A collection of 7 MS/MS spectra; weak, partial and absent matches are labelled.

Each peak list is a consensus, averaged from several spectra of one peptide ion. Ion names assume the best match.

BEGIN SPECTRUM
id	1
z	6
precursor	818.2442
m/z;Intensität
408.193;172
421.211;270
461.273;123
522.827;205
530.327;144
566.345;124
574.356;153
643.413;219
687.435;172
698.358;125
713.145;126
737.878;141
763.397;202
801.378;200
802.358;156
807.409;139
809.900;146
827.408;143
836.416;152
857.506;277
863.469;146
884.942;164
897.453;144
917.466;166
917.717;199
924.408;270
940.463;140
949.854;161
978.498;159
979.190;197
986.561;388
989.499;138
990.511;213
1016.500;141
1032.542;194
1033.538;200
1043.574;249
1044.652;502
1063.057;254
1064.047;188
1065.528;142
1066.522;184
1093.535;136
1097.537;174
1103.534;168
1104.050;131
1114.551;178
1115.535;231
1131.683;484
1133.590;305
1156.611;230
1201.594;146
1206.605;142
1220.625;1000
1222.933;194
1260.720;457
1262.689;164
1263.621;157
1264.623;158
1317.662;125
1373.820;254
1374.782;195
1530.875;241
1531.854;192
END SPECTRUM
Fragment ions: 940.463 is y8 | 836.416 is y14++ | 884.942 is y15++ +P | 1033.538 is y18++ +SPL | 897.453 is y24+++ | 1016.500 is y27+++ +DIE | 1065.528 is y28+++ +F | 1114.551 is y29+++ +F | 827.408 is y14-H2O++ | 1201.594 is y21-NH3++ | 801.378 is b7-NH3
Plausible peptides:
  NVAQEYLNGHIPGAVFFDIEALSDHTSPLPHMLPRPETFAVAM[Oxidation]R, doubtful
  NVAQEYLNGHIPGAVFFDIEALSDHTSPLPHM[Oxidation]LPRPETFAVAMR, doubtful

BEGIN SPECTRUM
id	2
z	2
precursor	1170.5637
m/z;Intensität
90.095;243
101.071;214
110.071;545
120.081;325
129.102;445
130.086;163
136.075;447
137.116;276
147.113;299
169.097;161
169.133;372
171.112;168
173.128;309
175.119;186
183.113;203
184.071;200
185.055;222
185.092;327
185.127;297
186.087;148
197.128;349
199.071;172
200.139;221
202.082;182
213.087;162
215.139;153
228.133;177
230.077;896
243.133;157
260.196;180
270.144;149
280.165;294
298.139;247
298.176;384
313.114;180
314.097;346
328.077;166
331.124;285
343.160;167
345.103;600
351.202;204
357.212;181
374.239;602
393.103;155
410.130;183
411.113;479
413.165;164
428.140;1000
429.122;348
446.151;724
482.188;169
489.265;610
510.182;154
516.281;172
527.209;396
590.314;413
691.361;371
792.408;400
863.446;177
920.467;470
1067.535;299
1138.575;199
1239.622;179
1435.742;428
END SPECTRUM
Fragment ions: 147.113 is y1 +K | 260.196 is y2 +I | 374.239 is y3 +N | 489.265 is y4 +N[Deamidated] | 590.314 is y5 +T | 691.361 is y6 +T | 792.408 is y7 +T | 863.446 is y8 +A | 920.467 is y9 +G | 1067.535 is y10 +F | 1138.575 is y11 +A | 1239.622 is y12 +T | 1435.742 is y14 +PV | 230.077 is b2 +NN[Deamidated] | 345.103 is b3 +D | 446.151 is b4 +T | 129.102 is y1-H2O | 130.086 is y1-NH3 | 357.212 is y3-NH3 | 328.077 is b3-NH3 | 428.140 is b4-H2O | 429.122 is b4-NH3 | 527.209 is b5-H2O | 202.082 is a2 | 169.097 is int AP | 169.133 is int PV-CO | 197.128 is int PV | 200.139 is int NI-CO | 228.133 is int NI | 280.165 is int PVT-H2O | 298.176 is int PVT | 313.114 is int TN[Deamidated]N-H2O | 331.124 is int TN[Deamidated]N | 343.160 is int N[Deamidated]NI | 516.281 is int PVTAF | 120.081 is imm(F)
Plausible peptides:
  NN[Deamidated]DTVTTSAPVTAFGATTTN[Deamidated]NIK, tentative
  N[Deamidated]NDTVTTSAPVTAFGATTTN[Deamidated]NIK, doubtful
Species: Escherichia coli

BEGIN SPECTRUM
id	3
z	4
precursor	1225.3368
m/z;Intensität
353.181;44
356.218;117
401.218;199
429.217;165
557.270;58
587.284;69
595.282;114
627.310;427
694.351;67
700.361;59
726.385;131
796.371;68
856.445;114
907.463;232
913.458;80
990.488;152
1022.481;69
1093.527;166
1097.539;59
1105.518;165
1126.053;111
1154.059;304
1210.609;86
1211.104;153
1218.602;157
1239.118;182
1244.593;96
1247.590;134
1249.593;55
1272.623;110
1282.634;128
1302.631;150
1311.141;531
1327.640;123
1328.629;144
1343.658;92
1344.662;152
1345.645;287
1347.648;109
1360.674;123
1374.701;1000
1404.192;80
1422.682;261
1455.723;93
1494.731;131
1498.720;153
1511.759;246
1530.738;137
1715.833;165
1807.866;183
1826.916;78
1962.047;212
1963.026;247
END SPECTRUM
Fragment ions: 595.282 is y5 | 694.351 is y6 +V | 907.463 is y8 +NV | 1022.481 is y9 +D | 1093.527 is y10 +A | 1374.701 is y13 +PAL | 1511.759 is y14 +H | 1826.916 is y17 +SN[Deamidated]L | 429.217 is b4 | 627.310 is b6 +PT | 726.385 is b7 +V | 1097.539 is b10 +ENQ | 1244.593 is b11 +F | 1345.645 is b12 +T | 1715.833 is b16 | 1494.731 is y14-NH3 | 1327.640 is b12-H2O | 1328.629 is b12-NH3 | 401.218 is a4 | 557.270 is int PTTAW
Plausible peptides:
  MSPLPTVENQFTPTTAWSTSVGSGIGN[Deamidated]FYSN[Deamidated]LHPALADNVVYAADR, fairly confident
Modified residues: deamidation on N27 and deamidation on N31; Species: Escherichia coli

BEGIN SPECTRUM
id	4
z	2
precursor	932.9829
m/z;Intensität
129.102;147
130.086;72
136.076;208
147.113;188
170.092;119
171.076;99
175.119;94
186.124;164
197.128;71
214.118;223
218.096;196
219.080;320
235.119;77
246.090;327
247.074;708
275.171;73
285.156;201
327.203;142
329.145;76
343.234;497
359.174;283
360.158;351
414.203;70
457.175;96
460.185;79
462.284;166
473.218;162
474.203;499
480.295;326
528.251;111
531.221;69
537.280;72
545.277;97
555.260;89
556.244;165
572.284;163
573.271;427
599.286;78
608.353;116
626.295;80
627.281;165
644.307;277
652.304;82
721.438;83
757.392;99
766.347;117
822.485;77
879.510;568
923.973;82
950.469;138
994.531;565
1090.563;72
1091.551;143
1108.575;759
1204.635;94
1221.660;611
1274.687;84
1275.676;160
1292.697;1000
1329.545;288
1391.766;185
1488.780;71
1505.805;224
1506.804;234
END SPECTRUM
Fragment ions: 147.113 is y1 +K | 343.234 is y3 +PV | 480.295 is y4 +H | 608.353 is y5 +Q | 721.438 is y6 +L | 822.485 is y7 +T | 879.510 is y8 +G | 994.531 is y9 +N[Deamidated] | 1108.575 is y10 +N | 1221.660 is y11 +L | 1292.697 is y12 +A | 1391.766 is y13 +V | 1505.805 is y14 +N | 247.074 is b2 +N[Deamidated]M | 360.158 is b3 +I | 474.203 is b4 +N | 573.271 is b5 +V | 644.307 is b6 +A | 757.392 is b7 +L | 129.102 is y1-H2O | 130.086 is y1-NH3 | 462.284 is y4-H2O | 1090.563 is y10-H2O | 1091.551 is y10-NH3 | 1204.635 is y11-NH3 | 1274.687 is y12-H2O | 1275.676 is y12-NH3 | 1488.780 is y14-NH3 | 457.175 is b4-NH3 | 555.260 is b5-H2O | 556.244 is b5-NH3 | 626.295 is b6-H2O | 627.281 is b6-NH3 | 219.080 is a2 | 545.277 is a5 | 923.973 is precursor-H2O++ | 186.124 is int NV-CO | 197.128 is int PV | 214.118 is int NV | 235.119 is int HP | 285.156 is int NVA | 327.203 is int INV | 359.174 is int MIN | 414.203 is int ALNN[Deamidated] | 1506.804 is y14 13C
Plausible peptides:
  N[Deamidated]MINVALNN[Deamidated]GTLQHPVK, fairly confident
  NMIN[Deamidated]VALNN[Deamidated]GTLQHPVK, doubtful
Modified residues: deamidation on N1 and deamidation on N9; Species: Escherichia coli

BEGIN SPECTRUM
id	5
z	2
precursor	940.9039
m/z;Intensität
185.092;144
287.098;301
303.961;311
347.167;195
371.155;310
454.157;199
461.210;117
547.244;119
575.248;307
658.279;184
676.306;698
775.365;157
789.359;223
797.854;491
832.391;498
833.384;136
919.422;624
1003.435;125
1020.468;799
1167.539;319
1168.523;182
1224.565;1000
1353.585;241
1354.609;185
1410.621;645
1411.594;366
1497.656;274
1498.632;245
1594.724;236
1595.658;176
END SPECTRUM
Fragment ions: 347.167 is y3 +GRD | 461.210 is y4 +N | 575.248 is y5 +N | 676.306 is y6 +T | 775.365 is y7 +V | 832.391 is y8 +G | 919.422 is y9 +S | 1020.468 is y10 +T | 1167.539 is y11 +F | 1224.565 is y12 +G | 1353.585 is y13 +E | 1410.621 is y14 +G | 1497.656 is y15 +S | 1594.724 is y16 +P | 797.854 is y16++ | 287.098 is b3 +N[Deamidated]GN | 1003.435 is y10-NH3 | 454.157 is b5-NH3 | 185.092 is int PS | 371.155 is int PSGE | 833.384 is y8 13C | 1168.523 is y11 13C | 1354.609 is y13 13C
Plausible peptides:
  N[Deamidated]GNPSGEGFTSGVTNNGRD, leaning
  NGN[Deamidated]PSGEGFTSGVTNNGRD, doubtful
Species: Escherichia coli

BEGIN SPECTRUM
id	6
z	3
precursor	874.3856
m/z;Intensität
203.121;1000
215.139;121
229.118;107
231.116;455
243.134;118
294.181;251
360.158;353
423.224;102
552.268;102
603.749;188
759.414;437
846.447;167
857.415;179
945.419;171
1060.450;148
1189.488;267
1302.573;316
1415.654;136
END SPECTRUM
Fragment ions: 294.181 is y2 +FK | 423.224 is y3 +E | 552.268 is y4 +E | 945.419 is y7 +YTE | 1060.450 is y8 +D | 1189.488 is y9 +E | 1302.573 is y10 +L | 1415.654 is y11 +L | 231.116 is b2 +MV | 360.158 is b3 +E | 603.749 is b10++ | 203.121 is a2 | 215.139 is int LE-CO | 229.118 is int VE | 243.134 is int LE
Plausible peptides:
  MVEMGKYDN[Deamidated]HLLEDYTEEEFK, confident
Modified residues: deamidation on N9; Species: Escherichia coli

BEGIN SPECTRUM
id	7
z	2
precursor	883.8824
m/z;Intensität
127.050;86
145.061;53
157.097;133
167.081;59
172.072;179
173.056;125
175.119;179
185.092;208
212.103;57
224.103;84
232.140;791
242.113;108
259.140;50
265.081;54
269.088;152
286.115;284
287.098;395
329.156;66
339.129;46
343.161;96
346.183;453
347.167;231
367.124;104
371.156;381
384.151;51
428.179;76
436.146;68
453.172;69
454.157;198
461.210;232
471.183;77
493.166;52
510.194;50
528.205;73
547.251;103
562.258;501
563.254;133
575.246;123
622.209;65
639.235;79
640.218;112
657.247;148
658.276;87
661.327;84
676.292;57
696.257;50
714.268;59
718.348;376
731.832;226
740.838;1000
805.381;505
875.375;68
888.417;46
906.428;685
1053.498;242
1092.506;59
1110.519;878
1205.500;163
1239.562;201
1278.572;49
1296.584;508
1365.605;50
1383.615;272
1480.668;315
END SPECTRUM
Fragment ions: 175.119 is y1 +R | 232.140 is y2 +G | 347.167 is y3 +N[Deamidated] | 461.210 is y4 +N | 562.258 is y5 +T | 661.327 is y6 +V | 718.348 is y7 +G | 805.381 is y8 +S | 906.428 is y9 +T | 1053.498 is y10 +F | 1110.519 is y11 +G | 1239.562 is y12 +E | 1296.584 is y13 +G | 1383.615 is y14 +S | 1480.668 is y15 +P | 740.838 is y15++ | 173.056 is b2 +N[Deamidated]G | 287.098 is b3 +N | 384.151 is b4 +P | 471.183 is b5 +S | 528.205 is b6 +G | 657.247 is b7 +E | 714.268 is b8 +G | 1205.500 is b13 | 329.156 is y3-H2O | 888.417 is y9-H2O | 1092.506 is y11-H2O | 547.251 is y11-NH3++ | 1278.572 is y13-H2O | 1365.605 is y14-H2O | 731.832 is y15-H2O++ | 269.088 is b3-H2O | 367.124 is b4-NH3 | 453.172 is b5-H2O | 454.157 is b5-NH3 | 510.194 is b6-H2O | 639.235 is b7-H2O | 640.218 is b7-NH3 | 696.257 is b8-H2O | 145.061 is a2 | 875.375 is precursor-NH3++ | 157.097 is int GV | 167.081 is int PS-H2O | 172.072 is int GN | 185.092 is int PS | 212.103 is int NP | 224.103 is int PSG-H2O | 242.113 is int PSG | 371.156 is int PSGE | 428.179 is int PSGEG | 575.246 is int PSGEGF | 563.254 is y5 13C
Plausible peptides:
  N[Deamidated]GNPSGEGFTSGVTNN[Deamidated]GR, leaning
  N[Deamidated]GNPSGEGFTSGVTN[Deamidated]NGR, doubtful
  NGN[Deamidated]PSGEGFTSGVTNN[Deamidated]GR, doubtful
Species: Escherichia coli

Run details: This sample is of Escherichia coli origin. Fragmentation technique: HCD.